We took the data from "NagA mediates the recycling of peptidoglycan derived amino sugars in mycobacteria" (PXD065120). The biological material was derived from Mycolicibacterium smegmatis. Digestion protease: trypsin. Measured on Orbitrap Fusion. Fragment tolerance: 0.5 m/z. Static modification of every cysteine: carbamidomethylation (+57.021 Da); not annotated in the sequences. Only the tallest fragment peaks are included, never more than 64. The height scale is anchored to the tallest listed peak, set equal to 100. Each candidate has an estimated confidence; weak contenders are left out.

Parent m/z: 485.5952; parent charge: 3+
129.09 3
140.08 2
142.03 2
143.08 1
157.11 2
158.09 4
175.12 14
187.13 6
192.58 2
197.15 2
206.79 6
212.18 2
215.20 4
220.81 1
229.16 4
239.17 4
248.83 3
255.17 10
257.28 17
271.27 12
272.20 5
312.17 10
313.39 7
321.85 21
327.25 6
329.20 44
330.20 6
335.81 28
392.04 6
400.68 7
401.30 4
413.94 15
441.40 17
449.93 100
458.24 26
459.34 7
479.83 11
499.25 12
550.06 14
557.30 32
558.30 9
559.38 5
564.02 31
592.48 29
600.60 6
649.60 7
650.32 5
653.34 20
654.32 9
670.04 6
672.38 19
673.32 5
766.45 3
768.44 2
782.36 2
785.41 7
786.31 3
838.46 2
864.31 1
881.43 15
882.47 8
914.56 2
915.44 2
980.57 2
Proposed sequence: VRREELDVEGPR
Match confidence: very high, 99%
Precursor mass error: +0.0 ppm; Explained intensity: 71%; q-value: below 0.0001; Source protein: Aminopeptidase N (MSMEI_4573, I7FI17); Residues: 506-517; Organism: Mycolicibacterium smegmatis; Precursor neutral mass: 1453.764 Da
Assigned peaks: 449.93: b7++ | 329.20: y3 | 557.30: y5 | 564.02: b9++ | 592.48: b10++ | 335.81: b5++ | 458.24: y4 | 653.34: b5-NH3 | 672.38: y6 | 881.43: b7-NH3 | 175.12: y1 | 271.27: b4++ | 499.25: b8++ | 479.83: prec-H2O+++ | 312.17: y3-NH3 | 255.17: y2-NH3 | 654.32: b5-NH3 iso1 | 558.30: y5 iso1 | 882.47: b7-NH3 iso1 | 785.41: y7 | 459.34: y4 iso1 | 206.79: b3++ | 673.32: y6 iso1 | 158.09: y1-NH3 | 239.17: b2-NH3 | 786.31: y7 iso1 | 766.45: b6-NH3 | 914.56: y8